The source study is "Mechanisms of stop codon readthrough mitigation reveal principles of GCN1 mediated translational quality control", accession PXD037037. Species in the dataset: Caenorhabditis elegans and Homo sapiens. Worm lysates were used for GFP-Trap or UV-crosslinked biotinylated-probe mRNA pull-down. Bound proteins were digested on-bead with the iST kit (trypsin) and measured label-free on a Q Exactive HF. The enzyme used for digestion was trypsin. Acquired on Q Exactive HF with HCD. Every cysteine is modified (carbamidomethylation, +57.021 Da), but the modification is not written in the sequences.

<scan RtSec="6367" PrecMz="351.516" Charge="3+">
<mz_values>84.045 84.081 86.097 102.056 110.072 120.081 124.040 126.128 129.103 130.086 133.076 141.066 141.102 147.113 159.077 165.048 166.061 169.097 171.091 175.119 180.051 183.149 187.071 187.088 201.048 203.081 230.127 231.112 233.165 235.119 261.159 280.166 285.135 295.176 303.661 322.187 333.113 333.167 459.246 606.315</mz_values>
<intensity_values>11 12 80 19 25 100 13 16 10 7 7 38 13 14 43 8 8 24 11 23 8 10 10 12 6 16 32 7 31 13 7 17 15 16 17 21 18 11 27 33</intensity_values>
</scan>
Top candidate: GEFLFHFR
Match probability: 99%
Formula: C52H69N13O11
Theoretical neutral mass: 1051.5240 Da
Bonds covered: 5 of 7
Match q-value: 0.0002
Organism: Caenorhabditis elegans
Order not fixed by the main ion series: G1-E2, F3-L4
Assigned peaks: y1 (175.119) | y2 (322.187) | y3 (459.246) | y3²⁺ (230.127) | y4 (606.315) | y4²⁺ (303.661) | b2 (187.071) | a2 (159.077) | internal FL-CO (233.165) | internal FL (261.159) | internal FH (285.135) | immonium E-H2O (84.045) | immonium L/I (86.097) | immonium E (102.056) | immonium H (110.072) | immonium F (120.081)